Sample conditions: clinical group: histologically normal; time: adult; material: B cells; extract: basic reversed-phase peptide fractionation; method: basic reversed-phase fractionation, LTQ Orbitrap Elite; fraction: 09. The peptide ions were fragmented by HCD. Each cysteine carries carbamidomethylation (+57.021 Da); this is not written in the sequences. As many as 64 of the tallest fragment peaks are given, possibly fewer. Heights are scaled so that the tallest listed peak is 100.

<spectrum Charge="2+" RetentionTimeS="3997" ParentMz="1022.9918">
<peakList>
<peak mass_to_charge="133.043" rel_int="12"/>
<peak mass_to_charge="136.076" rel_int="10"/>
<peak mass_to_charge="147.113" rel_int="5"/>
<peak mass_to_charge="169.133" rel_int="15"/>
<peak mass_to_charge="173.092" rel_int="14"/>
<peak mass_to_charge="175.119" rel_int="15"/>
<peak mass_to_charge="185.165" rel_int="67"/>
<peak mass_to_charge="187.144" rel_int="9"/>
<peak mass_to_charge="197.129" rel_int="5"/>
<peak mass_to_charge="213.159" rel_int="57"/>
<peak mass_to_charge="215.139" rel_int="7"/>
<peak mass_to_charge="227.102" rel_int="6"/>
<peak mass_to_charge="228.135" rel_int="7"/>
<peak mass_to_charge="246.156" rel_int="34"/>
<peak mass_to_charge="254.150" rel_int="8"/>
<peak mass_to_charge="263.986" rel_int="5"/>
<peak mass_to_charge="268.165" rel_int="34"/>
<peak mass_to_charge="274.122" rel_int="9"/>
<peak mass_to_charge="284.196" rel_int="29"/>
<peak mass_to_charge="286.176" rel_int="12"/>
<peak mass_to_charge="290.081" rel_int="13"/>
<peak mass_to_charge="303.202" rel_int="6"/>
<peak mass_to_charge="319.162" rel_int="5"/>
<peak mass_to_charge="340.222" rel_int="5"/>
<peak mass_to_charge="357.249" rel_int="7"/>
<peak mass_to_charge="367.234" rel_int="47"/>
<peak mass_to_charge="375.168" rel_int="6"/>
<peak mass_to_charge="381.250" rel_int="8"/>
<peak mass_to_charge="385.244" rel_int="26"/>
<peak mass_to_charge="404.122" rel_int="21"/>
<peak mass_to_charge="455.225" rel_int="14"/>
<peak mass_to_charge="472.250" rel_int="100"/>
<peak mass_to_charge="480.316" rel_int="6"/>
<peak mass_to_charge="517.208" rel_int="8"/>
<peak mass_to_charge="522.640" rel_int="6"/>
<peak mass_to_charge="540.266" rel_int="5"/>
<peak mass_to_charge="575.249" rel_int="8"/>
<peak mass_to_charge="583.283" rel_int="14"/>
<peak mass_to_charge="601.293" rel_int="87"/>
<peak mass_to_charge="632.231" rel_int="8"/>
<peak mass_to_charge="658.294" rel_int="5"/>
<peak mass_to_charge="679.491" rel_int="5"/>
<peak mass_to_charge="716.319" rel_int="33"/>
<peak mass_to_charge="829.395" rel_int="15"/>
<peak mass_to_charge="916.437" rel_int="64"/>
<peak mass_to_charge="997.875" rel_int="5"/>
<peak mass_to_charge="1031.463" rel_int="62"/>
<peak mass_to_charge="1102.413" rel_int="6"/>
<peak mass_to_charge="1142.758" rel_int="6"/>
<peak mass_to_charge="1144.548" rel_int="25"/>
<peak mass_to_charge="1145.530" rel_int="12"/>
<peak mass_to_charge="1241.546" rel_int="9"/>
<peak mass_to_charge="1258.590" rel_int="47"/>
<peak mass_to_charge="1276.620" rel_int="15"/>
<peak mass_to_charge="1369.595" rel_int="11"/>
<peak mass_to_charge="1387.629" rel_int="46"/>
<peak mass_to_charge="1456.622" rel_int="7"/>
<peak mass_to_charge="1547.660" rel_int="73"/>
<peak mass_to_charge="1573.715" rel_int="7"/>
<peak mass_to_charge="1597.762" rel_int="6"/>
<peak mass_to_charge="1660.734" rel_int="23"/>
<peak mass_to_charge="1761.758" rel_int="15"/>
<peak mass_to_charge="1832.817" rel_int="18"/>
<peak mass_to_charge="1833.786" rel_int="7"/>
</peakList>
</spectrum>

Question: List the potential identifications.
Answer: VIATLCENLDSLDEPEAR, probability 0.90

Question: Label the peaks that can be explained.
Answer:
175.119 → y1
246.156 → y2
472.250 → y4
601.293 → y5
716.319 → y6
829.395 → y7
916.437 → y8
1031.463 → y9
1144.548 → y10
1258.590 → y11
1387.629 → y12
1547.660 → y13
1660.734 → y14
1832.817 → y16
213.159 → b2
284.196 → b3
385.244 → b4
455.225 → y4-NH3
583.283 → y5-H2O
367.234 → b4-H2O
480.316 → b5-H2O
185.165 → a2
357.249 → a4
173.092 → int AT
187.144 → int TL-CO
197.129 → int TL-H2O
215.139 → int TL
227.102 → int EP
228.135 → int NL
268.165 → int IAT-H2O
274.122 → int LC
286.176 → int IAT
290.081 → int CE
375.168 → int TLC
404.122 → int CEN
517.208 → int LCEN
133.043 → C(cam) immonium

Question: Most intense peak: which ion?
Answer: m/z 472.250: y4, the last 4 residues (PEAR), charge 1+.